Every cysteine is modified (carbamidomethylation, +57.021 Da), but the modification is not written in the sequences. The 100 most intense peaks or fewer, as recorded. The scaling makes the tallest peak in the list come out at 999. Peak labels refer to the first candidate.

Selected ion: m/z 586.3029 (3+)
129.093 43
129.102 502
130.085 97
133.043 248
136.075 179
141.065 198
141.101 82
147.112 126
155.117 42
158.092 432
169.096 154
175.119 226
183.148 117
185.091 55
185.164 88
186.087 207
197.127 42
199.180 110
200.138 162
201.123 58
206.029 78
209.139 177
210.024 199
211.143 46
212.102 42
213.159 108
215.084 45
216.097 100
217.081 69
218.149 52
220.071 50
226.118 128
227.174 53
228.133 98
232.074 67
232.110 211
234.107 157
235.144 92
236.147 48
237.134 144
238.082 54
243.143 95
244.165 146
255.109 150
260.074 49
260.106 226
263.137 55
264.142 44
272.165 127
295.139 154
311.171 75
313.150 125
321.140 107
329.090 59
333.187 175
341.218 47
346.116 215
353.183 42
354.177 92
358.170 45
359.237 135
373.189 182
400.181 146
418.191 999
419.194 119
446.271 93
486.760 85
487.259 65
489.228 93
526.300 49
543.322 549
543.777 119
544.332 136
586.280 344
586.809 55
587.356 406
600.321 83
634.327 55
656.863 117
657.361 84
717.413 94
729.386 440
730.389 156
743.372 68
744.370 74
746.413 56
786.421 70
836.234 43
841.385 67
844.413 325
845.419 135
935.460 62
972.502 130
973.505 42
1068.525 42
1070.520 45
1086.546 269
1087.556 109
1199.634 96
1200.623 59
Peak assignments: 175.119 y(1) +R, 333.187 y(3) +GT, 446.271 y(4) +I, 543.322 y(5) +P, 272.165 y(5)++, 729.386 y(7) +GE, 844.413 y(8) +D, 972.502 y(9) +K, 486.760 y(9)++, 1086.546 y(10) +N, 543.777 y(10)++, 1199.634 y(11) +I, 600.321 y(11)++, 656.863 y(12)++ +L, 186.087 b(2) +NA, 346.116 b(3) +C, 526.300 y(5)-NH3, 329.090 b(3)-NH3, 158.092 a(2), 341.218 int LIN, 358.170 int NKD, 373.189 int CVL, 133.043 imm. C(cam), 487.259 y(9)++ isotope, 657.361 y(12)++ isotope, 730.389 y(7) isotope, 845.419 y(8) isotope, 973.505 y(9) isotope, 1087.556 y(10) isotope
First choice: NACVLINKDGEPIGTR
Assignment confidence: 99%
Mods: only the fixed ones; Formula: C73H125N23O25S; Calculated monoisotopic mass: 1755.8938 Da; Backbone bonds with an ion: 12 of 15; From protein: Large ribosomal subunit protein uL14 (rplN, A0A0K2G9V3); Position in protein: 82-97; Taxon: Nitrospira moscoviensis; Neutral mass: 1755.887 Da

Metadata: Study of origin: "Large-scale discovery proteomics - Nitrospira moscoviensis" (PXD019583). Sample: Nitrospira moscoviensis. The sample: run type: fraction series; strain: M-1; genome: NZ_CP011801.1; material: cells; medium: NOB mineral salts medium with nitrite; setting: membrane bioreactor, steady state; extract: soluble protein fraction, high pH reversed-phase fractionated; fraction: high pH fraction 3. Cleaved with trypsin. Mass spectrometer used: Q Exactive.